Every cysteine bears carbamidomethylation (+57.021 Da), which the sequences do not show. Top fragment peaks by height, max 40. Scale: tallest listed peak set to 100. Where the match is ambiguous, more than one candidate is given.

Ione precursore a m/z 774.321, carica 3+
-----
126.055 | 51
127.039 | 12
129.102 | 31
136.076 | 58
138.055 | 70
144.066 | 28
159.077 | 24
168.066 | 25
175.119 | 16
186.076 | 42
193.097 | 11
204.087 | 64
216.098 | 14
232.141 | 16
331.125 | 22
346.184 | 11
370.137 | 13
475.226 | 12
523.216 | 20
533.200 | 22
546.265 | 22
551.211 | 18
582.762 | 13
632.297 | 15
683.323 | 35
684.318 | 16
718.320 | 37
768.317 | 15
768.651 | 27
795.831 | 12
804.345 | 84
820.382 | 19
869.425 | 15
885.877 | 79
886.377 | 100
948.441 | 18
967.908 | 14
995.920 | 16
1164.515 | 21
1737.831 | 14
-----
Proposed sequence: TGGDGYYGN(+0.98)GDVSEGAHHAENGR, 0.98
Modifications: deamidation on N9
Monoisotopic mass: 2319.9377 Da
Explained intensity: 66%
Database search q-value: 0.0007
Organism: Bombyx mori
Ions assigned: 136.076: immonium Y; 159.077: b2; 175.119: y1; 216.098: b3; 232.141: y2; 331.125: b4; 346.184: y3; 370.137: b5-H2O; 475.226: y4; 523.216: a6; 533.200: b6-H2O; 546.265: y5; 551.211: b6; 582.762: y11++; 632.297: y12++; 683.323: y6; 718.320: y14++; 768.317: parent-H2O+++; 768.651: parent-NH3+++; 795.831: y16-NH3++; 804.345: y16++; 820.382: y7; 885.877: y17++; 886.377: y17++ M+1; 948.441: y9; 995.920: y19++; 1164.515: y11

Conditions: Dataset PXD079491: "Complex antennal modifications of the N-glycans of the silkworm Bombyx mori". Organism of origin: Bombyx mori. The sample: extract: HILIC glycopeptide enrichment, trypsin in-solution digest. enzyme=trypsin. The instrument was Q Exactive HF, and the fragmentation method was HCD.